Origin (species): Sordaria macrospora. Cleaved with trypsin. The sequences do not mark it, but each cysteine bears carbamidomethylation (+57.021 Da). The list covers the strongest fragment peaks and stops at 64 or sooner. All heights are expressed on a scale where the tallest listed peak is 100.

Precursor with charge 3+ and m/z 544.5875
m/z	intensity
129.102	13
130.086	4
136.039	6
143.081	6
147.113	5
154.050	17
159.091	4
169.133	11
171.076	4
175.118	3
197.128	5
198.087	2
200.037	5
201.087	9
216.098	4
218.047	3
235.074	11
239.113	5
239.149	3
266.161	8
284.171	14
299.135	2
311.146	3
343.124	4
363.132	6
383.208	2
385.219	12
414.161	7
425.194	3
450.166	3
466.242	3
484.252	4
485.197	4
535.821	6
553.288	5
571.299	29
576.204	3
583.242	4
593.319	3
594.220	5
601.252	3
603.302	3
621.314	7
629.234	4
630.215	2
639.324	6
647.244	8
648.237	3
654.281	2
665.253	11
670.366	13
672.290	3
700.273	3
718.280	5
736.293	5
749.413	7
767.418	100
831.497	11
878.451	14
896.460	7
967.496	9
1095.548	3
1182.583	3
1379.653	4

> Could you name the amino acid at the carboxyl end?
Lysine, written K.

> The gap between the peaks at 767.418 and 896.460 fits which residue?
A residue mass of 129.043, that of glutamate (E), matches the observed gap of 129.042.

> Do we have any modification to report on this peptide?
Yes, list oxidation on M2.

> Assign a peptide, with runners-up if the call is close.
SM[+15.9949]QSSGAAEPVWTHK [99%]

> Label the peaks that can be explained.
147.113: y1 | 284.171: y2 | 385.219: y3 | 571.299: y4 | 670.366: y5 | 767.418: y6 | 896.460: y7 | 967.496: y8 | 484.252: y8 2+ | 1095.548: y10 | 1182.583: y11 | 235.074: b2 | 363.132: b3 | 450.166: b4 | 594.220: b6 | 665.253: b7 | 736.293: b8 | 129.102: y1-H2O | 130.086: y1-NH3 | 266.161: y2-H2O | 553.288: y4-H2O | 749.413: y6-H2O | 878.451: y7-H2O | 1379.653: y13-H2O | 171.076: b2-CH4SO | 299.135: b3-CH4SO | 576.204: b6-H2O | 601.252: b7-CH4SO | 647.244: b7-H2O | 648.237: b7-NH3 | 672.290: b8-CH4SO | 718.280: b8-H2O | 143.081: int. AA | 169.133: int. PV-CO | 197.128: int. PV | 198.087: int. QS-H2O | 201.087: int. AE | 216.098: int. QS | 239.113: int. TH | 383.208: int. PVW | 425.194: int. WTH | 621.314: int. PVWTH | 159.091: immonium W

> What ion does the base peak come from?
Identity of m/z 767.418: y6 - the last 6 residues (PVWTHK), charge 1+.

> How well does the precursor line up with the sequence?
The mass error is -0.2 ppm, as the calculated m/z is 544.5876.

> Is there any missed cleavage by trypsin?
There are none.

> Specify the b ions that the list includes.
b2, b3, b4, b6, b7 and b8.